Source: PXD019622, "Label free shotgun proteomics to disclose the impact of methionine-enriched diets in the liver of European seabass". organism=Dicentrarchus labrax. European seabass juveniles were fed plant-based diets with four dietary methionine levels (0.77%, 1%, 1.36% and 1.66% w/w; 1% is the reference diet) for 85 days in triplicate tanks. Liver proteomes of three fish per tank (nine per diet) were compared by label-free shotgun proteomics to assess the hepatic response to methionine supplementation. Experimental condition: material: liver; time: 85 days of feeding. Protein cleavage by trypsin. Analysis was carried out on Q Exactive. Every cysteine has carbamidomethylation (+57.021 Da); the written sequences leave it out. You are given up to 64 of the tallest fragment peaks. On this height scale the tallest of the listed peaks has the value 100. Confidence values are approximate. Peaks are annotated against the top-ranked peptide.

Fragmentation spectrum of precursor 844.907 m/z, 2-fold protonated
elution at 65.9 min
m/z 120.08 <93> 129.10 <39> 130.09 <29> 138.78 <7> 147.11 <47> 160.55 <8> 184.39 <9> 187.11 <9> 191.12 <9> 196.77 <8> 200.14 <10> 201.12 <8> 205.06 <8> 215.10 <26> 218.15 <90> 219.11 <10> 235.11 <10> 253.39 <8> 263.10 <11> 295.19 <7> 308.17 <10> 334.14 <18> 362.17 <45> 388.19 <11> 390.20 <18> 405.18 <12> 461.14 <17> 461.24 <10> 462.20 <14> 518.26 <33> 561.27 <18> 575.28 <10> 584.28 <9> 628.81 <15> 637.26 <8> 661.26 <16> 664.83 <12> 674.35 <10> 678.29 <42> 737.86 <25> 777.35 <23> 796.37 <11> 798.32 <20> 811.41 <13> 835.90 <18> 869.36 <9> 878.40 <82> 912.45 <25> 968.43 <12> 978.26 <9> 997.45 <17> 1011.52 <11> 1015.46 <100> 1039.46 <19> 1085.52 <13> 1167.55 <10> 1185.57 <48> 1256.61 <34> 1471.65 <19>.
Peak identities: {"y1": 147.11, "y2": 218.15, "y4": 390.20, "y5": 461.24, "y6": 518.26, "y7": 678.29, "y8": 777.35, "y9": 878.40, "y10": 1015.46, "y12": 1185.57, "y13": 1256.61, "y13^2": 628.81, "y15^2": 737.86, "b2": 215.10, "b3": 362.17, "b6": 561.27, "b7": 674.35, "b8": 811.41, "b9": 912.45, "b10": 1011.52, "b15": 1471.65, "y1-18": 129.10, "y1-17": 130.09, "y2-18": 200.14, "y2-17": 201.12, "y7-17": 661.26, "y10-18": 997.45, "y12-18": 1167.55, "y12-18^2": 584.28, "a2": 187.11, "precursor-18^2": 835.90, "int. FA-28": 191.12, "int. FA": 219.11, "int. DF-28": 235.11, "int. DF": 263.10, "int. GLH": 308.17, "int. DFA": 334.14, "int. DFAA": 405.18, "immonium F": 120.08}
Best match: VDFAAGLHTVCGAGDAK (prob. 0.99)
Modifications: only the fixed ones; Elemental formula: C72H113N21O24S; Monoisotopic mass: 1687.7988 Da; Protein match: Homogentisate 1,2-dioxygenase (hgd, A0A8C4HIJ2); Residues: 122-138; Protein's organism: Dicentrarchus labrax; Order taken from the database: V1-D2, G14-D15